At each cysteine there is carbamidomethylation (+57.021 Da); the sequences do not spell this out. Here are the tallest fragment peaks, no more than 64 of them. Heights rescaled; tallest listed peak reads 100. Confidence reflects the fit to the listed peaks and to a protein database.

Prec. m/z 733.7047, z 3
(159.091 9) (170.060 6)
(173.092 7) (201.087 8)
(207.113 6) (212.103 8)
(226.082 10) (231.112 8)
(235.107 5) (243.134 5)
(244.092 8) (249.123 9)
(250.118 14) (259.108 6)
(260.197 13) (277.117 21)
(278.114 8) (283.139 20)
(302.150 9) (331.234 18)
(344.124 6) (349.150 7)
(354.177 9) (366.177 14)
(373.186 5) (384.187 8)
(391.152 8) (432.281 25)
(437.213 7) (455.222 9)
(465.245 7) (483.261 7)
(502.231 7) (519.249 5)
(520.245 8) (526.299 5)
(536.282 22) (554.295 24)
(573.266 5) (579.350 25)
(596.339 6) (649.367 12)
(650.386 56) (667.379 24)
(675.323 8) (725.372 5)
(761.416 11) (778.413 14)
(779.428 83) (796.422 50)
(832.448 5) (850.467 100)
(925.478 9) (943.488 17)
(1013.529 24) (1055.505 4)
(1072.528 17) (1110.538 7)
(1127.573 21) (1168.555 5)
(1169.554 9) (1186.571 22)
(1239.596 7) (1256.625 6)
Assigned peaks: 173.09 int(AT), 201.09 int(AE), 207.11 int(YA-28), 212.10 int(PN), 226.08 int(EN-18), 231.11 int(FT-18), 235.11 int(YA), 243.13 int(LE), 244.09 int(EN), 249.12 int(FT), 250.12 int(NY-28), 259.11 int(EF-18), 260.20 y(2), 277.12 int(EF), 278.11 int(NY), 283.14 b(3), 331.23 y(3), 349.15 int(NYA), 354.18 b(4), 384.19 int(PNAT), 432.28 y(4), 437.21 b(5)-18, 455.22 b(5), 526.30 a(6), 536.28 b(6)-18, 554.30 b(6), 579.35 y(5), 596.34 int(PNATVL), 649.37 b(7)-18, 650.39 y(6), 667.38 b(7), 761.42 y(7)-18, 778.41 b(8)-18, 779.43 y(7), 796.42 b(8), 832.45 y(8)-18, 850.47 y(8), 925.48 b(9)-18, 943.49 b(9), 1013.53 y(9), 1055.51 b(10)-17, 1072.53 b(10), 1110.54 y(10)-17, 1127.57 y(10), 1168.56 b(11)-18, 1169.55 b(11)-17, 1186.57 b(11), 1239.60 y(11)-17, 1256.63 y(11)
Candidate peptides:
* APNATVLEFENYAEAFTALK - 98%
Modified residues: none | Calculated monoisotopic mass: 2198.0895 Da | Backbone bonds with an ion: 16 of 19 | Protein's organism: Bacillus atrophaeus | Measured neutral mass: 2198.092 Da

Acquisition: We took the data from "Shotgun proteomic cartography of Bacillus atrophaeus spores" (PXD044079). This one is from Bacillus atrophaeus ATCC 9372. Sample details: strain: ATCC 9372; material: spores; extract: SDS-PAGE single band, trypsin digest. Digest: trypsin. MS used: Q Exactive HF.